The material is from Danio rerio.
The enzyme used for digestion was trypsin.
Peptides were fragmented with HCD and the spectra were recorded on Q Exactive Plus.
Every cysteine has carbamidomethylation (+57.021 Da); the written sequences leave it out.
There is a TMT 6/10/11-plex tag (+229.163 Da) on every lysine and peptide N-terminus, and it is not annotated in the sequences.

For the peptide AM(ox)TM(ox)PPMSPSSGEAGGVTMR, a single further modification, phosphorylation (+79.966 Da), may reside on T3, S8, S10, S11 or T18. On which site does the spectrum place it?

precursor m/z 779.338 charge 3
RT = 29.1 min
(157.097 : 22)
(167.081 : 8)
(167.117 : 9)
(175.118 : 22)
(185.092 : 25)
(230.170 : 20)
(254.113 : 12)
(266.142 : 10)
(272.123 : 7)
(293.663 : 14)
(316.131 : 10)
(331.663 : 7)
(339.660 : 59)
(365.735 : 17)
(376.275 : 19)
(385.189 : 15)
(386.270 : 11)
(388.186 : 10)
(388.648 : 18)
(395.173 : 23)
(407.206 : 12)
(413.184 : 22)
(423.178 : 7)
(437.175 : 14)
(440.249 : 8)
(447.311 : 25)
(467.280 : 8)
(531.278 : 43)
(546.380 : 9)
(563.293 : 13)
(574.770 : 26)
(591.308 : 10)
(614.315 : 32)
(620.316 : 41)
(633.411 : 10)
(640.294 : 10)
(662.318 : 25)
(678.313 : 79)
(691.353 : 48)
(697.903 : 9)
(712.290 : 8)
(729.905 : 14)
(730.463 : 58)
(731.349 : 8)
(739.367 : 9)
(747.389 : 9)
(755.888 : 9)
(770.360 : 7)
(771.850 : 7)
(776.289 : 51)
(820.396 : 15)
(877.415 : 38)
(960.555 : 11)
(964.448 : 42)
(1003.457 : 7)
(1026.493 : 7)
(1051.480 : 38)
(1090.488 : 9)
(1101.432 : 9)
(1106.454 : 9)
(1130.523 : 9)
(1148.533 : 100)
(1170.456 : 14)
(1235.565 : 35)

The modification is assigned to T3: AM(ox)T(ph)M(ox)PPMSPSSGEAGGVTMR. ion(s): b4 at 776.289, b7 at 1101.432 and y13 at 1235.565 | fits: T3 | does not fit: S8. b4 at 776.289, y11 at 1051.480 and y12 at 1148.533 can be explained by T3 but not by S10. The site that agrees with b4 at 776.289, y10 at 964.448 and y12 at 1148.533 is T3 and not S11.

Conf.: 0.99
Peak labels:
- 157.097: int. GV
- 167.081: int. SP-18
- 175.118: y1
- 185.092: int. SP
- 230.170: intact tag
- 254.113: int. SPS-18
- 272.123: int. SPS
- 316.131: int. PMS
- 407.206: y3
- 413.184: int. PPMS
- 531.278: b3-98
- 563.293: y5
- 574.770: y12(2+)
- 620.316: y6
- 678.313: b4-98
- 691.353: y7
- 712.290: b4-64
- 771.850: y16-18(2+)
- 776.289: b4
- 820.396: y8
- 877.415: y9
- 964.448: y10
- 1003.457: b7-98
- 1051.480: y11
- 1090.488: b8-98
- 1101.432: b7
- 1130.523: y12-18
- 1148.533: y12
- 1170.456: b8-18
- 1235.565: y13